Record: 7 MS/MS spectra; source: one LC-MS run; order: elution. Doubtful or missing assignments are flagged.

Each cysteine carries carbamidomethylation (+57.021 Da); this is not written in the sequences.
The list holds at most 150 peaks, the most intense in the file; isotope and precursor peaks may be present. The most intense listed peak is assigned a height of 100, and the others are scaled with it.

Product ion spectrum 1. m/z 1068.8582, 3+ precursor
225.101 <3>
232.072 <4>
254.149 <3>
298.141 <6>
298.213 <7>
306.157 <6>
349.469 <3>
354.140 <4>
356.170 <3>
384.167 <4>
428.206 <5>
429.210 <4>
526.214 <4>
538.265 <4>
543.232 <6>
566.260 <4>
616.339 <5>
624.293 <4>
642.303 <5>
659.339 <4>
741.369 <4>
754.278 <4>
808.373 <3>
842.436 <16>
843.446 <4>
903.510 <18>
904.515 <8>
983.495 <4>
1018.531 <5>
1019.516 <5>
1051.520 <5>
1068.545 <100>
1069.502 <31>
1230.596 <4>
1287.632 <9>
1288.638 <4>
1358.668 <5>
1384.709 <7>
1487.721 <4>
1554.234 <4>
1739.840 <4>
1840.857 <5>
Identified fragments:
mz,ion
254.149,internal VGP
306.157,internal PAH
354.140,internal THD
356.170,internal AHF
526.214,b5-NH3
543.232,b5
624.293,b6-H2O
642.303,b6
741.369,b7
903.510,y9
904.515,y9 isotope
1018.531,y10
1230.596,y12
1287.632,y13
1288.638,y13 isotope
1358.668,y14
1487.721,y15
1840.857,y18
Leading candidate: FGNHSVVPAHFAVTHDEAGPDDGVFTVGPAR isolated at M+1
Certainty: highly likely
Chemical formula: C143H207N41O44; Neutral mass: 3203.553 Da (M+1 peak)

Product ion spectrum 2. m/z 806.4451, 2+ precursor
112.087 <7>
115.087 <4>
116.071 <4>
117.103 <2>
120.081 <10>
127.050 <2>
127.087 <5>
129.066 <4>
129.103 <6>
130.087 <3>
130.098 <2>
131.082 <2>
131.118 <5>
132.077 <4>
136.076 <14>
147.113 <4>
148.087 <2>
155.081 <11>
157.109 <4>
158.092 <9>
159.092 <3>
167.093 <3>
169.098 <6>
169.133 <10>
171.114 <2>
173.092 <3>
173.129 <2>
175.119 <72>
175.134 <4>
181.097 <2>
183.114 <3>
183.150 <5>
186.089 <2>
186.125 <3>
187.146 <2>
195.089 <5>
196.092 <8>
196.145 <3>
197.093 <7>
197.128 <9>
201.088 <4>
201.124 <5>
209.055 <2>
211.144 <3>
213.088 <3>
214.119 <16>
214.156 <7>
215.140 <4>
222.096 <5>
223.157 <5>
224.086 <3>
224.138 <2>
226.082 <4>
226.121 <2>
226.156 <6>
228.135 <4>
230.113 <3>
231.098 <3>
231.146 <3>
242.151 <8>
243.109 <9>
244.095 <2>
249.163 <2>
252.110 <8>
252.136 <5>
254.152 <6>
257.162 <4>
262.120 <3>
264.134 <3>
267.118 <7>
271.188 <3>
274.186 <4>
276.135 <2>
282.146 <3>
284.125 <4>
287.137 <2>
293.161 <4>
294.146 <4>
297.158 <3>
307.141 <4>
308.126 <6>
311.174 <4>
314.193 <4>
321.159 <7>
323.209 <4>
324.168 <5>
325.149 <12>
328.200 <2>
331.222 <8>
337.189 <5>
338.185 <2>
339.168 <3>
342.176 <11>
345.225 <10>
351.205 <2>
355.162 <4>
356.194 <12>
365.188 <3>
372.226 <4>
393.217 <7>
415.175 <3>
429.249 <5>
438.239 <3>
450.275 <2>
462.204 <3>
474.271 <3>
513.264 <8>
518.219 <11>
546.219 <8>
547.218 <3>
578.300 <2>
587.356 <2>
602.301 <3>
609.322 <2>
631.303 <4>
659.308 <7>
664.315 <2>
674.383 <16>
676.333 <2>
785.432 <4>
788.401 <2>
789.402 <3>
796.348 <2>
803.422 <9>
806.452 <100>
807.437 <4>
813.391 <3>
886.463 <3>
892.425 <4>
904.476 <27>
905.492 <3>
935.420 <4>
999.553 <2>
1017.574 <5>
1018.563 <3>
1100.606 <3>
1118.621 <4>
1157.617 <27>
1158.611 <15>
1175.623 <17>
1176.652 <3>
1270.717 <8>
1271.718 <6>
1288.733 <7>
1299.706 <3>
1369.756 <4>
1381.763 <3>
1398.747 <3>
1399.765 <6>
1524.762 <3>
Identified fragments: nothing assigned
Leading candidate: unknown
Neutral mass: 1610.876 Da

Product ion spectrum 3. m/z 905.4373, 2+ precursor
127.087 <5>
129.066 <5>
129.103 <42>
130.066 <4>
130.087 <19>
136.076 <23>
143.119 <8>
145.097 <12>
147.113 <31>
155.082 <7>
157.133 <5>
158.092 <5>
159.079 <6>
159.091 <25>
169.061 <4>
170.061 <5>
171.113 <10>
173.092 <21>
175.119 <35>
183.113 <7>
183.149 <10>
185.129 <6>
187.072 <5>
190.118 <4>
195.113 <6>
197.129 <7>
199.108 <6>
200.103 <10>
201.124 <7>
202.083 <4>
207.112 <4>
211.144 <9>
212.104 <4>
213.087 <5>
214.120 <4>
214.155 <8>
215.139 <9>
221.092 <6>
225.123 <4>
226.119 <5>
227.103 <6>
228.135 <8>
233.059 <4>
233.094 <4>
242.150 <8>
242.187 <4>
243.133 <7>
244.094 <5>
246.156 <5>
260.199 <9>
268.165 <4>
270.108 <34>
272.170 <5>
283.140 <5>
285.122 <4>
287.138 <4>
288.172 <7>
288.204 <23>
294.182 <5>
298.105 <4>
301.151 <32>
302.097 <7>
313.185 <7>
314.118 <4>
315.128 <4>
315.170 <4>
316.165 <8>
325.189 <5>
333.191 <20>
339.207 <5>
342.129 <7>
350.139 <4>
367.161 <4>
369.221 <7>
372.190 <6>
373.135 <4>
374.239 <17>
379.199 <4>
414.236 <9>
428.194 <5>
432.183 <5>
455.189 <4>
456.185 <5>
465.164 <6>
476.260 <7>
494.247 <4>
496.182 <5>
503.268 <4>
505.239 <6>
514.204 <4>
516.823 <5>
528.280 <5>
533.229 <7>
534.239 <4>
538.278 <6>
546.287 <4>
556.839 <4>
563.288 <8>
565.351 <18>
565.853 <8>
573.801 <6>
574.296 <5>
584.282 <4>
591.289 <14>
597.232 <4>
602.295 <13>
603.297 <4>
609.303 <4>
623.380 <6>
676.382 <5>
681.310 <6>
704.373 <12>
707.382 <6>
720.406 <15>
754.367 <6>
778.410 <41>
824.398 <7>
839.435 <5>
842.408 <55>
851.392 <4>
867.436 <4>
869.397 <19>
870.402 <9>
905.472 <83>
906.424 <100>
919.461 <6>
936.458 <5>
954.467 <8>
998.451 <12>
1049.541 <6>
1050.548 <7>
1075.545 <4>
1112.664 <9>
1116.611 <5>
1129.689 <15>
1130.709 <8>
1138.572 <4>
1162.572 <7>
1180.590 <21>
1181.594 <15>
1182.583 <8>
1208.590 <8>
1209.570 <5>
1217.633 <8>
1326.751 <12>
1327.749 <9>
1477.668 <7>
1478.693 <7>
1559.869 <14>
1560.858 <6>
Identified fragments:
mz,ion
129.103,y1-H2O
130.087,y1-NH3
147.113,y1
159.091,imm(W)
215.139,a2
225.123,b2-H2O
243.133,b2
316.165,y2-NH3
333.191,y2
505.239,y4
528.280,b4
584.282,y5-H2O
602.295,y5
603.297,y5 isotope
754.367,b6
851.392,b7-H2O
869.397,b7
870.402,b7 isotope
998.451,b8
1180.590,a10
1181.594,a10 isotope
1208.590,b10
1477.668,b13
Leading candidate: ELERPEDEPLPGDWK
Certainty: almost certain
Chemical formula: C80H120N20O28; Error: +1.1 ppm; Neutral mass: 1808.860 Da; Cleavage: one end was not made by the enzyme

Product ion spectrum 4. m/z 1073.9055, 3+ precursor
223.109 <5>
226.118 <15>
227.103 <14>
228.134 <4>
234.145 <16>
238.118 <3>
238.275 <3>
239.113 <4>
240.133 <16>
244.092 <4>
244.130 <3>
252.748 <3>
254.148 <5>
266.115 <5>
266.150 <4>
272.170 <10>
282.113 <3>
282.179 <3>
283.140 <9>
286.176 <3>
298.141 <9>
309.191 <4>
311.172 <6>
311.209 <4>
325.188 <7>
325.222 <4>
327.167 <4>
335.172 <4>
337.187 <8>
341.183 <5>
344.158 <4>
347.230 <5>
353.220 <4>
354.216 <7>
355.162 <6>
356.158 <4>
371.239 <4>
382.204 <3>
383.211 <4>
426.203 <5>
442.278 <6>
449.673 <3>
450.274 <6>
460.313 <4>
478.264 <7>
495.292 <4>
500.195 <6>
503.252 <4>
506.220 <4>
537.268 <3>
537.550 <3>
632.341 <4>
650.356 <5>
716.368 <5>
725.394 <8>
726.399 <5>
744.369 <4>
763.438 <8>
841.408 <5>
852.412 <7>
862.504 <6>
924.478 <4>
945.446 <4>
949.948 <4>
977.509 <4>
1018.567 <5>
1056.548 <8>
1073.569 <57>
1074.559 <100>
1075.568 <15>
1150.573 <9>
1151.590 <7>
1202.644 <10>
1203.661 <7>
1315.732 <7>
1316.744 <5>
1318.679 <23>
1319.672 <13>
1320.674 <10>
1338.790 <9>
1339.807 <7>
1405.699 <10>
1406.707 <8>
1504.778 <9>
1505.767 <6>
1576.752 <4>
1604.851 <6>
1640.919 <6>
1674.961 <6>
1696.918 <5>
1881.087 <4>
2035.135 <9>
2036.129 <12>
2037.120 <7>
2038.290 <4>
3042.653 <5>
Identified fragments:
mz,ion
282.113,b3-H2O
354.216,y3-NH3
371.239,y3
442.278,y4
500.195,b5
725.394,y7
726.399,y7 isotope
744.369,y15-NH3 2+
852.412,b9
924.478,y9
1150.573,y11
1318.679,y13
1319.672,y13 isotope
1320.674,y13 2nd isotope
1405.699,y14
1406.707,y14 isotope
1504.778,y15
Leading candidate: SDPEAPAALPPPSVTAIVVSPAPEQAPGEAPVR isolated at M+2
Certainty: highly likely
Chemical formula: C143H229N37O47; Neutral mass: 3218.695 Da (M+2 peak)

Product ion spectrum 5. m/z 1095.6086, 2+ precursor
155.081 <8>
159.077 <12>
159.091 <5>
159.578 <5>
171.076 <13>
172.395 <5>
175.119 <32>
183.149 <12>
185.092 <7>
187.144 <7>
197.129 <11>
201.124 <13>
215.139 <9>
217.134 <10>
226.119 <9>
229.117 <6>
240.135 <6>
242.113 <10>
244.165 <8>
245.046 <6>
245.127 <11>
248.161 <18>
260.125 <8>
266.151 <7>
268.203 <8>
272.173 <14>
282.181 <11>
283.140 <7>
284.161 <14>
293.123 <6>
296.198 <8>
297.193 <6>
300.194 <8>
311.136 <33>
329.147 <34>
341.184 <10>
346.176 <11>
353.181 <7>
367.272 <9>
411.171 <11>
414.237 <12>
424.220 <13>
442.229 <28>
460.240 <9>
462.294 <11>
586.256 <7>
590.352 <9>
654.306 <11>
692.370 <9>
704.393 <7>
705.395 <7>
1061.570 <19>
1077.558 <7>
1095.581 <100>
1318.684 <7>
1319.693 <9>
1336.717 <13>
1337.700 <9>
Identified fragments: nothing assigned
Leading candidate: unassigned
Neutral mass: 2189.203 Da

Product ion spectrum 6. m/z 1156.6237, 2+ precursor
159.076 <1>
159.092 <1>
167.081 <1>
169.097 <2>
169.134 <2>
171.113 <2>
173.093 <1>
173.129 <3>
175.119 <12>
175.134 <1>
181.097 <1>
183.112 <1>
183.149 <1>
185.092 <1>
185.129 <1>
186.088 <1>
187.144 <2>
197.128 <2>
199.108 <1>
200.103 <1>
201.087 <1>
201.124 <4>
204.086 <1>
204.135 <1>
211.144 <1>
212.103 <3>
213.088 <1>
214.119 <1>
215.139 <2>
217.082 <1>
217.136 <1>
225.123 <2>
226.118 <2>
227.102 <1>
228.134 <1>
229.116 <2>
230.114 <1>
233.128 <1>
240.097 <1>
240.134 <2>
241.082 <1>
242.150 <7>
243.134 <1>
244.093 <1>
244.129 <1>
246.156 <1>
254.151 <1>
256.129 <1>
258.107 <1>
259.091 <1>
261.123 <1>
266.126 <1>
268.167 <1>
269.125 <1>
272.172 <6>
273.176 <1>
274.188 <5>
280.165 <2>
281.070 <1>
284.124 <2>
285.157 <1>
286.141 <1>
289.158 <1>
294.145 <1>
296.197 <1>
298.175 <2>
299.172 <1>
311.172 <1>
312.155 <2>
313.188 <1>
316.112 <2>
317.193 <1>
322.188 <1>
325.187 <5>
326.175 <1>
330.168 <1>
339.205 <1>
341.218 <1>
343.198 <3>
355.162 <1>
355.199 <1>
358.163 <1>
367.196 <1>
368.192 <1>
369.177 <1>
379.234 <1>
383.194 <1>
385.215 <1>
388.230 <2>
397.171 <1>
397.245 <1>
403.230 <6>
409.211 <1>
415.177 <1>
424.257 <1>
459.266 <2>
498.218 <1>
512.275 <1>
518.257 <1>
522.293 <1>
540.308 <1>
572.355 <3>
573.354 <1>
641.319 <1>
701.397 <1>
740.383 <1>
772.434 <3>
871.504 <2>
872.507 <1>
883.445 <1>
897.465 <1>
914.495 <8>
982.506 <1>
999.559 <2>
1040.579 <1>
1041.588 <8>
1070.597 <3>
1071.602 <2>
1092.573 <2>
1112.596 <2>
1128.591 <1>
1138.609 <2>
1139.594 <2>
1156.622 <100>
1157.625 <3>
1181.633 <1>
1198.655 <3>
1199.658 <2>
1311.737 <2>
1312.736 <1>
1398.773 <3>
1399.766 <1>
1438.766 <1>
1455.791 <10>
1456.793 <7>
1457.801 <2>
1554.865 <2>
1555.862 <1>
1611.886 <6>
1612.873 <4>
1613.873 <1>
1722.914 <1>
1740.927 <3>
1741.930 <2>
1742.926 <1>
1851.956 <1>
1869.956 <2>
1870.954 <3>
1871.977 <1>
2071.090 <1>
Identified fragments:
mz,ion
171.113,internal VA
173.093,internal AE-CO
173.129,internal TV-CO
175.119,y1
183.112,internal TV-H2O
185.129,internal LA
200.103,internal QA
201.087,internal AE
201.124,internal TV
212.103,internal QT-H2O
214.119,internal GVG
215.139,internal EL-CO
225.123,b2-NH3
226.118,internal VGS-H2O
228.134,internal QV
229.116,internal VE
230.114,internal QT
241.082,internal EE-H2O
242.150,b2
243.134,internal EL
244.129,internal VGS
246.156,y2
259.091,internal EE
285.157,internal AAAA
286.141,internal EGV
299.172,internal AQV
312.155,internal TVE-H2O
313.188,internal LQA
316.112,internal EEG
317.193,y3
325.187,b3-H2O
326.175,b3-NH3
330.168,internal TVE
343.198,b3
358.163,internal VEE
388.230,y4
424.257,b4-H2O
459.266,y5
572.355,y6
573.354,y6 isotope
701.397,y7
772.434,y8
871.504,y9
872.507,y9 isotope
999.559,y10
1070.597,y11
1071.602,y11 isotope
1181.633,y12-NH3
1198.655,y12
1199.658,y12 isotope
1311.737,y13
1312.736,y13 isotope
1398.773,y14
1399.766,y14 isotope
1438.766,y15-NH3
1455.791,y15
1456.793,y15 isotope
1457.801,y15 2nd isotope
1554.865,y16
1555.862,y16 isotope
1611.886,y17
1722.914,y18-H2O
1740.927,y18
1741.930,y18 isotope
1742.926,y18 2nd isotope
1851.956,y19-H2O
1869.956,y19
1870.954,y19 isotope
Leading candidate: LQTVEEGVGSLQAQVAELAAAAR isolated at M+1
Certainty: almost certain
Chemical formula: C98H167N29O35; Neutral mass: 2311.233 Da (M+1 peak)

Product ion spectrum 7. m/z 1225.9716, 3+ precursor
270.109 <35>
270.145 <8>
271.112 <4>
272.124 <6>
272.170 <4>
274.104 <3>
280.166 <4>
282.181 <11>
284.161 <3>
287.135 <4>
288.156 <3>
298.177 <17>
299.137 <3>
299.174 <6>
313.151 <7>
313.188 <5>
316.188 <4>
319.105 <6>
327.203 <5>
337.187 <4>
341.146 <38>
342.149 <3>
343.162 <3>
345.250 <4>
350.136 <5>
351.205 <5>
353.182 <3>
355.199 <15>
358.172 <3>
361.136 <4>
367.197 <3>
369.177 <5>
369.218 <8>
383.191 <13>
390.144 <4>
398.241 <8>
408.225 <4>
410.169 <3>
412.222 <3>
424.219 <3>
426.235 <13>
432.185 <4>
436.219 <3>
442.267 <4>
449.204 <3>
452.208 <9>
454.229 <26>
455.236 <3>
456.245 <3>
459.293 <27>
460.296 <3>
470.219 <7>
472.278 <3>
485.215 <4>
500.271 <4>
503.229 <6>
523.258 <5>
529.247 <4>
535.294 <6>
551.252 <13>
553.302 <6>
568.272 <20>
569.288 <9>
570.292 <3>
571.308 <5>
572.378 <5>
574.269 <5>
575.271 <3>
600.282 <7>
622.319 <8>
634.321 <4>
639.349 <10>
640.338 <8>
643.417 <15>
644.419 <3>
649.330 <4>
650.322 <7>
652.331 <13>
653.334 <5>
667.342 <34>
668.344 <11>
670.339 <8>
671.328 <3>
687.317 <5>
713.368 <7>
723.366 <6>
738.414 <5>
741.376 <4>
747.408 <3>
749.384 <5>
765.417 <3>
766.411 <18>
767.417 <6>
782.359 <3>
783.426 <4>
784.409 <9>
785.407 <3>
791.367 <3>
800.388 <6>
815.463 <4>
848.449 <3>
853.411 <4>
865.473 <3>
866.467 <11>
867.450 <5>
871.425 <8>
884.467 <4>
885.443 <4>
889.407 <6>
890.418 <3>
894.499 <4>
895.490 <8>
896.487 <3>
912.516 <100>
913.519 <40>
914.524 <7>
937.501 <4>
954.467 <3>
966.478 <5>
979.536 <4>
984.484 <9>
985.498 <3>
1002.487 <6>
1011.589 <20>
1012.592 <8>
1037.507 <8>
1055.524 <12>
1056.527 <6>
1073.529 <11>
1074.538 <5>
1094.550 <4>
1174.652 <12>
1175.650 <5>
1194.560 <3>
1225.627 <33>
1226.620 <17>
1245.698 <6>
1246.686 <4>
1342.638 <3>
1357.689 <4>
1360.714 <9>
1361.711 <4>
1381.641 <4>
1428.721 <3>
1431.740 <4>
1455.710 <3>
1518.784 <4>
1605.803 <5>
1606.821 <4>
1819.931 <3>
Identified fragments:
mz,ion
270.109,internal PDG
270.145,internal SVT-H2O
271.112,internal PDG isotope
272.124,b3-H2O
274.104,internal SAD
280.166,internal SPI-H2O
282.181,internal PIA
288.156,internal SVT
298.177,internal SPI
299.174,internal AIN
313.188,internal NVV
316.188,internal TIT
319.105,internal ASC
327.203,internal INV
341.146,internal APDG
342.149,internal APDG isotope
345.250,y3
350.136,internal DAY
361.136,internal SSAD
369.177,b4-H2O
383.191,internal PDGL
390.144,internal ASCA
398.241,internal AINV
442.267,y4-NH3
449.204,internal DAYV
454.229,internal PGDAI
455.236,internal PGDAI isotope
459.293,y4
460.296,y4 isotope
472.278,a5
500.271,b5
529.247,internal PIASC
553.302,b6-H2O
568.272,internal PGDAIN
571.308,b6
572.378,y5
600.282,internal PIASCA
640.338,b7-H2O
643.417,y6
644.419,y6 isotope
815.463,y8
889.407,b9
890.418,b9 isotope
894.499,y9-H2O
895.490,y9-NH3
896.487,y9-NH3 isotope
912.516,y9
913.519,y9 isotope
914.524,y9 2nd isotope
984.484,b10-H2O
1002.487,b10
1011.589,y10
1012.592,y10 isotope
1055.524,b11-H2O
1056.527,b11-H2O isotope
1073.529,b11
1074.538,b11 isotope
1174.652,y11
1175.650,y11 isotope
1225.627,parent 3+
1245.698,y12
1342.638,b14
1360.714,y13
1361.711,y13 isotope
1431.740,y14
1455.710,b15
1518.784,y15
1605.803,y16
1819.931,y18
Leading candidate: TTSPIASCALAPDGLSVTITLSSADAYVPGDAINVVK isolated at M+1
Certainty: almost certain
Chemical formula: C160H264N40O56S; Neutral mass: 3674.893 Da (M+1 peak)

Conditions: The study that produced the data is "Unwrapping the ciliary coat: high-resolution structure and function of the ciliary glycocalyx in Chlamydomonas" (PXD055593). Sample source (organism): Chlamydomonas reinhardtii. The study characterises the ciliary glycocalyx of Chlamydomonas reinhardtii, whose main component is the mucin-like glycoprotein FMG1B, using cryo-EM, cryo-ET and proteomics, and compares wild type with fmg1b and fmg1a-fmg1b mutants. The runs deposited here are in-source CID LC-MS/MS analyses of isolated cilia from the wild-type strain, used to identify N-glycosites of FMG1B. Isolated cilia lysed in Tris/SDS buffer with sonication, 60 µg protein digested with trypsin and desalted; nano-LC on a 50 cm C18 column, Q Exactive HF, in-source collision-induced dissociation MS/MS for N-glycopeptide identification. The sample: strain: M32; genotype: wild type; material: isolated cilia. Digestion enzyme: trypsin. Instrument: Q Exactive HF (fragmentation by HCD).